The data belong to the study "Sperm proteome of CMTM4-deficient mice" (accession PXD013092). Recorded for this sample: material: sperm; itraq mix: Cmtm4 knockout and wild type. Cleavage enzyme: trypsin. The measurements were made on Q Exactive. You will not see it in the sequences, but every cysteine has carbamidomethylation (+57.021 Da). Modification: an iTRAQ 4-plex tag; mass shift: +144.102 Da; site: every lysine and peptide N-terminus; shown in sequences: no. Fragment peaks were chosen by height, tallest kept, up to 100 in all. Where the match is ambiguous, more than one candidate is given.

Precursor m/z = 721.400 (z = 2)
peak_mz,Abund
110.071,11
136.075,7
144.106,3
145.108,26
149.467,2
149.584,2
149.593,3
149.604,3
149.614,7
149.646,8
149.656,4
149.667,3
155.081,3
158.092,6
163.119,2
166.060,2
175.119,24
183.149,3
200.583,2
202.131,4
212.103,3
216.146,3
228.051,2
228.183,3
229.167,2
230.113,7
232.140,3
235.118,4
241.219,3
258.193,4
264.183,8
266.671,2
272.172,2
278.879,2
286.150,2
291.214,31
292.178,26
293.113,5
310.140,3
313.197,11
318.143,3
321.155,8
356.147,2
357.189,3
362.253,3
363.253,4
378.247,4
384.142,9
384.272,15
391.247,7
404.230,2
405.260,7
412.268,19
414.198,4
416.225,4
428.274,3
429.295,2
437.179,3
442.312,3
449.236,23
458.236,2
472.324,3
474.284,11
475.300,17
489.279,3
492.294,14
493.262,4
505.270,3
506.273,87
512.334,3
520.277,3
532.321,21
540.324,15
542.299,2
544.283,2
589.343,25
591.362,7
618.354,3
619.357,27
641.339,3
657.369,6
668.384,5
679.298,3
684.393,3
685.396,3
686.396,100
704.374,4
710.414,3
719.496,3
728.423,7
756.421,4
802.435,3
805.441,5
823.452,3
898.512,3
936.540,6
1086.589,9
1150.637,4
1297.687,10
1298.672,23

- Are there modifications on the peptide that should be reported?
  No, there is none to report.

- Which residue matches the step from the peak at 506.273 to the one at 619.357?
  Here the gap is 113.084, a match for leucine or isoleucine (L/I) with its residue mass of 113.084.

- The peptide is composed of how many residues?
  Peptide length = 11 residues.

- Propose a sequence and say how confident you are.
    FVDLHPGGPSK, probable

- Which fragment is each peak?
  m/z 110.071: imm(H)
m/z 145.108: whole tag
m/z 155.081: int(PG)
m/z 212.103: int(PGG)
m/z 235.118: int(HP)
m/z 264.183: a1
m/z 291.214: y1
m/z 292.178: b1
m/z 363.253: a2
m/z 378.247: y2
m/z 391.247: b2
m/z 475.300: y3
m/z 506.273: b3
m/z 532.321: y4
m/z 589.343: y5
m/z 591.362: a4
m/z 619.357: b4
m/z 668.384: y6-H2O
m/z 686.396: y6
m/z 728.423: a5
m/z 756.421: b5
m/z 805.441: y7-H2O
m/z 823.452: y7
m/z 936.540: y8
m/z 1150.637: y10

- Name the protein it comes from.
  Sulfite oxidase, mitochondrial (Suox, Q8R086), residues 115 to 125.

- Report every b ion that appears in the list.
  b1, b2, b3, b4 and b5.

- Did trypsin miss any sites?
  No.

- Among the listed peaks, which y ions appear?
  y1, y2, y3, y4, y5, y6, y7, y8 and y10.